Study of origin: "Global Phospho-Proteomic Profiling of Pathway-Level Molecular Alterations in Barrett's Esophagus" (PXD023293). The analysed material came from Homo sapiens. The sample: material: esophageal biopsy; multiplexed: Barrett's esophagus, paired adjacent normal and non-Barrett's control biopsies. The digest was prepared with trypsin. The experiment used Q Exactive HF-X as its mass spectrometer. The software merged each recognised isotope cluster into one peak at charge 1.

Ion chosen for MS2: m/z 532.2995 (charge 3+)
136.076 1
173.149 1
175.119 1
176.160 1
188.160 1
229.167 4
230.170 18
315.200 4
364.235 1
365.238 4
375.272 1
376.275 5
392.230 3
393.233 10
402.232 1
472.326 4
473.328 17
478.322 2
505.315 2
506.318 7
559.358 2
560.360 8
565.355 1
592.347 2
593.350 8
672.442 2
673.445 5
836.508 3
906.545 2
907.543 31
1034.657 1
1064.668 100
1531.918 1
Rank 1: [TMT6plex]-QQAQYLEEK[TMT6plex]
Chance of being right: 65%
Also possible: another sequence or form [35%]
Precursor neutral mass: 1593.877 Da
Annotated peaks: 136.08 imm. Y, 230.17 cleaved tag, 376.28 y1, 505.32 y2